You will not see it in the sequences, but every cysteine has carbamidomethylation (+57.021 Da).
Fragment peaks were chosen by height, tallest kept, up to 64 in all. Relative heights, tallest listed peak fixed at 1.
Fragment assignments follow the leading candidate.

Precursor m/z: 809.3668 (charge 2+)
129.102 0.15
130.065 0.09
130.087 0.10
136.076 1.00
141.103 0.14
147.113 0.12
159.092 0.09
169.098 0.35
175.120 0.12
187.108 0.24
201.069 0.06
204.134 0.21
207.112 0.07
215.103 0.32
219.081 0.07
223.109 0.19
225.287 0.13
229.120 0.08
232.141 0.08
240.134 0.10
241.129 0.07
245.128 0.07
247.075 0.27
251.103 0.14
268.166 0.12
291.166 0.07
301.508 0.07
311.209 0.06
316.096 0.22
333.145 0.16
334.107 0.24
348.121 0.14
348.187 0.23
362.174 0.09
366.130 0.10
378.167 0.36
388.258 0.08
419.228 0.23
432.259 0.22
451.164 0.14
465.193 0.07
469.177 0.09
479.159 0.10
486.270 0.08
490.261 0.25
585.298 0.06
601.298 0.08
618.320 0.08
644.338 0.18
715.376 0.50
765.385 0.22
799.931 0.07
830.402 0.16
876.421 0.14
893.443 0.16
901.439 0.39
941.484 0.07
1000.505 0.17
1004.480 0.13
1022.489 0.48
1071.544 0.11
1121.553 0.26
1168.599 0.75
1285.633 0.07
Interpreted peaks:
immonium Y 136.076
y10 1022.489
b2 247.075
y11 1121.553
y6 490.261
b3 334.107
y5 419.228
y4 348.187
b3-H2O 316.096
y8 765.385
y9 893.443
y1-H2O 129.102
internal-DSY-H2O 348.121
y9-NH3 876.421
y10-H2O 1004.480
y1 147.113
internal-DSY 366.130
y1-NH3 130.087
b4-H2O 479.159
y7 618.320
y7-NH3 601.298
a2 219.081
y3 291.166
Assignment: MDSYVEQFQAAGGSK (0.99)
Mods: none
Formula: C69H104N18O25S
Theoretical neutral mass: 1616.7141 Da
Explained intensity: 42%
Source protein: Fumarate hydratase class I (OGH68_23660, A0ABY6IAZ1)
Protein positions: 444-458
Neutral mass: 1616.719 Da
Order not fixed by the main ion series: M1-D2, G13-S14

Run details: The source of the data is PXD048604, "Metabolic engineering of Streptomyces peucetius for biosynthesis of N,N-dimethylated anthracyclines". Material from Streptomyces peucetius subsp. caesius was analysed. Digested with trypsin. Acquired on Q Exactive HF with HCD.